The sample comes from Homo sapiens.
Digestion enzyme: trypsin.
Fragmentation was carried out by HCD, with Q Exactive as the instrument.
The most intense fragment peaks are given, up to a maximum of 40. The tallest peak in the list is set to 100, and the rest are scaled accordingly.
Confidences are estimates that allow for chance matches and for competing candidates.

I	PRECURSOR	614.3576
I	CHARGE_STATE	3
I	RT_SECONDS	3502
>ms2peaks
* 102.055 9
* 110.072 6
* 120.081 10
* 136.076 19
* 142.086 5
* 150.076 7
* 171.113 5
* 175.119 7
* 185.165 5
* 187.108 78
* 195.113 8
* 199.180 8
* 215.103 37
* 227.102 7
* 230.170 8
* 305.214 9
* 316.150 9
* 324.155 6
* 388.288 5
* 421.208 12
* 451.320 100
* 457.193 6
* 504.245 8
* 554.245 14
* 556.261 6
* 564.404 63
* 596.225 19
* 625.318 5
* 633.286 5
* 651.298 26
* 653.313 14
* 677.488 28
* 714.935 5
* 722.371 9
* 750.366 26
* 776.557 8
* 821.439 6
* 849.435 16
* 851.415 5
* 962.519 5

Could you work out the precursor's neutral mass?
1840.051 Da, the result of (m/z minus 1.00728) times 3.

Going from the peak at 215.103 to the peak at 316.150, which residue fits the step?
gap=101.047; residue=threonine (T); residue mass=101.048

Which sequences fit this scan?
{"DVTPPPETEVVLIK(tmtpro)": "firm, 99%"}

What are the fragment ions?
451.32 y1
564.40 y2
677.49 y3
776.56 y4
714.94 y10^2
215.10 b2
316.15 b3
187.11 a2
195.11 internal PP
227.10 internal PE
324.16 internal PPE
421.21 internal PPPE
457.19 internal PETE
554.25 internal PPETE
556.26 internal PETEV
651.30 internal PPPETE
653.31 internal PPETEV
102.06 imm E
305.21 whole tag

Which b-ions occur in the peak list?
b2 and b3.